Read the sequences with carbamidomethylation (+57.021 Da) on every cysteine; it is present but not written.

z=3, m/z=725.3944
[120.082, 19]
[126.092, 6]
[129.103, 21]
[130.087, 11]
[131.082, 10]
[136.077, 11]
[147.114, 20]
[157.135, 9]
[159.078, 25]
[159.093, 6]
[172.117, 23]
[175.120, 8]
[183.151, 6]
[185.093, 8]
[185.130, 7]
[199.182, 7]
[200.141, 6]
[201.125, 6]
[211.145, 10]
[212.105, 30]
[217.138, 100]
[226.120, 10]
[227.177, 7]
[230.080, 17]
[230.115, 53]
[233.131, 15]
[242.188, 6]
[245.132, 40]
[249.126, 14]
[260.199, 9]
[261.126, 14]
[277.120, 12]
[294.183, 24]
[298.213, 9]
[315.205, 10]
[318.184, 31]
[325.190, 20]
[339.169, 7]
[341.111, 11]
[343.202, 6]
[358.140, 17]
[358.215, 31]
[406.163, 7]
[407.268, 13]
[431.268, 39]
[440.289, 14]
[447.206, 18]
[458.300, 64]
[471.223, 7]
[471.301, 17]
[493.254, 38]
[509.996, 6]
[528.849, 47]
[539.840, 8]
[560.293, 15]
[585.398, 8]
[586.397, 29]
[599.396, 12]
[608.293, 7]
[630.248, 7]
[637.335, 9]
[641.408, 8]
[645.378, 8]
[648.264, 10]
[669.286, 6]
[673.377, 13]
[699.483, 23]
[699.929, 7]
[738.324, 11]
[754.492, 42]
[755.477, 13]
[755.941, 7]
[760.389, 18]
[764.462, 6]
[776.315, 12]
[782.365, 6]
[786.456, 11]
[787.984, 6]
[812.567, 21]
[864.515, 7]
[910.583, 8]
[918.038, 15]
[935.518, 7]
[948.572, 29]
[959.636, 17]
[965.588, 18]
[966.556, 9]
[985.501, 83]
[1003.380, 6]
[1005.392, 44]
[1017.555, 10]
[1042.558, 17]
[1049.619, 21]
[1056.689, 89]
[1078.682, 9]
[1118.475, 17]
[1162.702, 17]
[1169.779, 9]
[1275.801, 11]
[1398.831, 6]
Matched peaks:
| m/z | ion |
|---|---|
| 147.114 | y1 |
| 260.199 | y2 |
| 458.300 | y4 |
| 586.397 | y5 |
| 699.483 | y6 |
| 812.567 | y7 |
| 959.636 | y8 |
| 1056.689 | y9 |
| 528.849 | y9 2+ |
| 1169.779 | y10 |
| 699.929 | y12 2+ |
| 129.103 | y1-H2O |
| 130.087 | y1-NH3 |
| 242.188 | y2-H2O |
| 440.289 | y4-H2O |
| 935.518 | y16-NH3 2+ |
| 358.140 | internal QND |
| 358.215 | internal LPF |
| 471.223 | internal IQND |
| 471.301 | internal LPFL |
| 599.396 | internal PFLLK |
| 120.082 | F immonium |
Putative peptide: [Carbamyl]-MICSIQNDLPFLLKPTLK
Match confidence: probable
PTMs: carbamylation on the N-terminus | Monoisotopic mass: 2173.1639 Da | Share of listed intensity explained: 28% | Bonds covered: 10 of 17 | Species: Homo sapiens

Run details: Species of origin: Homo sapiens. Digestion of the proteins employed trypsin. Method used for fragmentation: HCD.